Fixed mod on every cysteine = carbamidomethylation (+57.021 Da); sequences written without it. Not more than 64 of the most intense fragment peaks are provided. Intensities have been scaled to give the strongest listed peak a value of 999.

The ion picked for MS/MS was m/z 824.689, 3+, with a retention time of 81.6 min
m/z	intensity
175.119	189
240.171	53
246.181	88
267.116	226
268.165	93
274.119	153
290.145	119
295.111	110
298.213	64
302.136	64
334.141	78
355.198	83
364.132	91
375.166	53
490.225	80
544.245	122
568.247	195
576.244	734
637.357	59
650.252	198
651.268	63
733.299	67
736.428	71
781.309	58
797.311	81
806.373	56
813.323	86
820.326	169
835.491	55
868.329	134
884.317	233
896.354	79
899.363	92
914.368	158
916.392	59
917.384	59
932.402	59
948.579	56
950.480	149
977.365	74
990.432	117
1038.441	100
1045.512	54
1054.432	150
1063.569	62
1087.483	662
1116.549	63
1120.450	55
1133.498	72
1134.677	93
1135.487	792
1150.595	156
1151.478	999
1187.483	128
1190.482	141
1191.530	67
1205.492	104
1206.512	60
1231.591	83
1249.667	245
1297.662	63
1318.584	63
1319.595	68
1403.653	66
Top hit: MYSVN[Deamidated]GYTFGSLP[Oxidation]GLSMCAEDR
Confidence in the match: low, 45%
Lower-ranked matches: MYSVN[Deamidated]GYTFGSLPGLSM[Oxidation]CAEDR (low, 40%)
These differ only in where the modification sits.
Protein: Ceruloplasmin (CP, P00450)
Peak annotations, taking the likeliest candidate: y1 at 175.119 | a2 at 267.116 | y2 at 290.145 | b2 at 295.111 | int. SVN[Deamidated] at 302.136 | b3-H2O at 364.132 | y4 at 490.225 | y10(2+) at 576.244 | y5 at 650.252 | y7 at 868.329 | b8-H2O at 899.363 | b8 at 917.384 | y9 at 1038.441 | y10 at 1151.478 | b11-H2O at 1190.482

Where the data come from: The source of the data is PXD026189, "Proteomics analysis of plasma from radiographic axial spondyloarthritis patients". Species: Homo sapiens. The sample: material: depleted plasma; time: baseline; treatment: none (pre-treatment); clinical group: axial spondyloarthritis, responder. The digest was prepared with trypsin. The data come from Q Exactive HF.